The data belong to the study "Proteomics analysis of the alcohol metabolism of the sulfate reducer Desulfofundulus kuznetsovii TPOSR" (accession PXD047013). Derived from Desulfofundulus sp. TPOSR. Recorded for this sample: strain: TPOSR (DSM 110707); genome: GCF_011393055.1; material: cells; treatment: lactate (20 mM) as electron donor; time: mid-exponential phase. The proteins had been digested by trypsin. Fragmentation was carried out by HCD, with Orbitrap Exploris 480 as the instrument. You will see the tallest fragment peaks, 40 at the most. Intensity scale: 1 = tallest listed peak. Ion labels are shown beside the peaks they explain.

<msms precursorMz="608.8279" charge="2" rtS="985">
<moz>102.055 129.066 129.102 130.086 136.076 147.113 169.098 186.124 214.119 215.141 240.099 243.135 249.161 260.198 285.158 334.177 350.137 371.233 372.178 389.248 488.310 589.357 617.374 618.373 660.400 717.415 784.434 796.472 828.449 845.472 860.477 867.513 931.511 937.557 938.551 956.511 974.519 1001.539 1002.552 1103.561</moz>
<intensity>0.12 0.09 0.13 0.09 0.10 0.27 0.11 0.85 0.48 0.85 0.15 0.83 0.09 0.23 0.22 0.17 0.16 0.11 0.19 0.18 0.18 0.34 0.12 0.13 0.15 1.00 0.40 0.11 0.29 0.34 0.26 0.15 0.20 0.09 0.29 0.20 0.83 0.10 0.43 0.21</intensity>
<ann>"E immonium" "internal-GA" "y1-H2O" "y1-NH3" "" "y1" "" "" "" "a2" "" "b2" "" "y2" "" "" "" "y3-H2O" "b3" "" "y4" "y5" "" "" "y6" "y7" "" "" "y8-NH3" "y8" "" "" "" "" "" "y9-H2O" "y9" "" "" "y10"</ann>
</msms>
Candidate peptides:
#1 LEEQGATVEIK | very strong, 99%
Modified residues: none
Formula: C52H89N13O20
Calculated monoisotopic mass: 1215.6347 Da
Explained intensity: 57%
Residues whose order the peaks leave open: V8-E9